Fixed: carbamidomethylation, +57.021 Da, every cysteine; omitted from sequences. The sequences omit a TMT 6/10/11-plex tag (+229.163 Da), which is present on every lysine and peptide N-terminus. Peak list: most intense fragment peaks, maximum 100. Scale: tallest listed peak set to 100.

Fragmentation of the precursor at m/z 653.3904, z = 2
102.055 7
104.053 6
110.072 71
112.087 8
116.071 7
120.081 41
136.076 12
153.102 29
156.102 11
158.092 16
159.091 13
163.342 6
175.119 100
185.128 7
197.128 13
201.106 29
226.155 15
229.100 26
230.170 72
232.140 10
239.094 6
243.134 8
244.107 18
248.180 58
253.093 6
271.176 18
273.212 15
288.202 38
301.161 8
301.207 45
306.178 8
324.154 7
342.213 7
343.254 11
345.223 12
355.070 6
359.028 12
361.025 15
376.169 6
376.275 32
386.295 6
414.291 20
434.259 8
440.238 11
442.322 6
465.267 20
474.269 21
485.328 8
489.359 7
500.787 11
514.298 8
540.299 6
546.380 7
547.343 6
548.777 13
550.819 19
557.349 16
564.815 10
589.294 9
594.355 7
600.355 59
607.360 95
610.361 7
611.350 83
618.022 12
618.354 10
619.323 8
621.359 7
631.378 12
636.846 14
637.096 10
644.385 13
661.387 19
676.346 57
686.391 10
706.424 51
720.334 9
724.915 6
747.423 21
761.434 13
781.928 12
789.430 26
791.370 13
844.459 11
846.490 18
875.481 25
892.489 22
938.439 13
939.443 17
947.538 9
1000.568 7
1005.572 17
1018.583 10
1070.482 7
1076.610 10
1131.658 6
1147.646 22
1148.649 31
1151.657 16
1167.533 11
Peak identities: 175.119 [y1 +R], 288.202 [y2 +I], 706.424 [y6], 892.489 [y8 +AD], 1005.572 [y9 +I], 301.207 [b1 +A], 414.291 [b2 +I], 485.328 [b3 +A], 600.355 [b4 +D], 747.423 [b5 +F], 846.490 [b6 +V], 947.538 [b7 +T], 1018.583 [b8 +A], 1131.658 [b9 +I], 158.092 [y1-NH3], 271.176 [y2-NH3], 342.213 [y3-NH3], 1000.568 [b8-H2O], 273.212 [a1], 386.295 [a2], 644.385 [parent-H2O(2+)], 112.087 [imm(R-NH3)], 120.081 [imm(F)], 230.170 [whole tag]
Best candidate: AIADFVTAIR
Certainty: 99%
Modifications: only the fixed ones; Formula: C57[13C]4H101N14[15N]O16; Theoretical neutral mass: 1304.7655 Da; Precursor error: +0.6 ppm; Cleavages seen: 9 of 9; Protein: MinD/ParA family protein (DQK91_19180, A0A6P1ZBG2); Residues: 448-457; Protein's organism: Oceanidesulfovibrio marinus; Order not shown by the fragments: none

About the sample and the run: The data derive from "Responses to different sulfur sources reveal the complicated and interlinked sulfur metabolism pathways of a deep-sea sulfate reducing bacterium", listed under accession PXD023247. Organism(s): Oceanidesulfovibrio marinus. Sample conditions: run type: fraction series; strain: CS1; material: cells. Enzyme: trypsin. Fragmentation by HCD; spectra measured on Q Exactive Plus.